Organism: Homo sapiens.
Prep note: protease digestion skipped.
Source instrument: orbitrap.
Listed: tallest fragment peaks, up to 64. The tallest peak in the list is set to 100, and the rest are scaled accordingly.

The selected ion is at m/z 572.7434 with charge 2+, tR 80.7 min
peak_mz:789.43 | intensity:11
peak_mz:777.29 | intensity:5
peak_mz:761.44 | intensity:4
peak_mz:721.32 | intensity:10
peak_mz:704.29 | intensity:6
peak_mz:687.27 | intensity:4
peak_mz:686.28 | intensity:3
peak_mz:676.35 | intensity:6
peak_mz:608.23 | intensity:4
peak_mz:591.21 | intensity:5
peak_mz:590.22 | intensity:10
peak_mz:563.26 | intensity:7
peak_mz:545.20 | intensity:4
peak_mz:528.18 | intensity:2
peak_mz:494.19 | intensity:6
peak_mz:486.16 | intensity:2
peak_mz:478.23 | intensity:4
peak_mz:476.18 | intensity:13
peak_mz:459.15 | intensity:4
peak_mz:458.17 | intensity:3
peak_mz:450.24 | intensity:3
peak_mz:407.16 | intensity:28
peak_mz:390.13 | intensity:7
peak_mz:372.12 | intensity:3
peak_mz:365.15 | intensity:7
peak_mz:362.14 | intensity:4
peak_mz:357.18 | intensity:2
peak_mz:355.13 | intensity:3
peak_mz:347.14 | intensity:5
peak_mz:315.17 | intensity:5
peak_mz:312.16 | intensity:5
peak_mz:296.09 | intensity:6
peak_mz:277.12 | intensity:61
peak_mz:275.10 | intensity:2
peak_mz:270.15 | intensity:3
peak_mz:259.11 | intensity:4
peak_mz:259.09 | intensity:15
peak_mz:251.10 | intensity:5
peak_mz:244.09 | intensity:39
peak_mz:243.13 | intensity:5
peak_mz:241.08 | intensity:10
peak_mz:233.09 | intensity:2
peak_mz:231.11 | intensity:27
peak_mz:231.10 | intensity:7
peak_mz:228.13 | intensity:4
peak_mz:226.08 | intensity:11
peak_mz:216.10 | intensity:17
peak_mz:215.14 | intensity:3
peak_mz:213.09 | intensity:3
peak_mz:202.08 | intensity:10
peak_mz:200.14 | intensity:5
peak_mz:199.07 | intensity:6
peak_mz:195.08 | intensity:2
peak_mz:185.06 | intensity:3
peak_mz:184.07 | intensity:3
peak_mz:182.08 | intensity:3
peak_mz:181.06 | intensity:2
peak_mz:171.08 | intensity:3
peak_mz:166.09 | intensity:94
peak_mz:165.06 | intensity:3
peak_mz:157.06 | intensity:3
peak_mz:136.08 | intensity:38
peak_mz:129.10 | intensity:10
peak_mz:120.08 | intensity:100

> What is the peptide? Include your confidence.
- NEYSNIEEF (0.99)

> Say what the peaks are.
Imm-F at 120.08; Imm-Y at 136.08; y1 at 166.09; int SN-18 at 184.07; int NI-28 at 200.14; int SN at 202.08; int IE-28 at 215.14; a2 at 216.10; b2-18 at 226.08; int NI at 228.13; int EE-28 at 231.10; int YS-18 at 233.09; int EE-18 at 241.08; int IE at 243.13; b2 at 244.09; int YS at 251.10; int EE at 259.09; y2-18 at 277.12; int SNI at 315.17; int YSN-18 at 347.14; int NIE at 357.18; int YSN at 365.15; b3-17 at 390.13; b3 at 407.16; b4-18 at 476.18; int YSNI at 478.23; b4 at 494.19; b5-18 at 590.22; b5-17 at 591.21; b5 at 608.23; b6-17 at 704.29; b6 at 721.32